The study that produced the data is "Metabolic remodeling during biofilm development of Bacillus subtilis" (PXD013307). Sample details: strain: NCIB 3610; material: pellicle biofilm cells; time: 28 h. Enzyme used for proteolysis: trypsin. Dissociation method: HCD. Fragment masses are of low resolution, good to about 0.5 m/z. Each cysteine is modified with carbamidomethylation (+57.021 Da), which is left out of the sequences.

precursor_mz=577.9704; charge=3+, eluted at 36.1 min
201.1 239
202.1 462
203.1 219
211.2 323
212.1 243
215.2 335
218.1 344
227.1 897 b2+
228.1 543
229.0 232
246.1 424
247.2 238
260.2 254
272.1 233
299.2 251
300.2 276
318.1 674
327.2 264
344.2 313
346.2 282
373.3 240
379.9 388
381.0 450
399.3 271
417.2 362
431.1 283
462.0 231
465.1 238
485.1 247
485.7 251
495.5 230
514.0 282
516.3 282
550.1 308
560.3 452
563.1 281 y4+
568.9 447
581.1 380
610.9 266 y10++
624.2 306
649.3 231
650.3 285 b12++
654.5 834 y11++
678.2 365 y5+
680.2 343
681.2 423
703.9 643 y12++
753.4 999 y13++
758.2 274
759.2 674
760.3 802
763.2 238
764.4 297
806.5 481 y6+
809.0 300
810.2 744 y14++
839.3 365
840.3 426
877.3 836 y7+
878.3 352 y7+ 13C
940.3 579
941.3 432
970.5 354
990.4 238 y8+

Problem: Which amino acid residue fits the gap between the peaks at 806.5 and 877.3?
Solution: Gap: 70.8 | Match: alanine (A) | Residue mass: 71.0

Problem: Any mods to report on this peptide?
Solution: None to report.

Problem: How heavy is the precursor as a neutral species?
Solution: 1730.889 Da, which is the difference m/z − 1.00728 multiplied by 3.

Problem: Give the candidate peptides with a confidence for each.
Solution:
#1 IIVVSDDIAQDEMRK [99%]

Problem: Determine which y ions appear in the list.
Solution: y4, y5, y6, y7, y8, y10, y11, y12, y13 and y14.

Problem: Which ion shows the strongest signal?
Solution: Peak at m/z 753.4, assigned y13++: the last 13 residues (VVSDDIAQDEMRK), charge 2+.

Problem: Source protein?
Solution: PTS system fructose-specific EIIB component (levE, P26380), residues 31 to 45.

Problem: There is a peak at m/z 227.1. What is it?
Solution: The ion observed at m/z 227.1 is b2+. It represents the first 2 residues (II), charge 1+.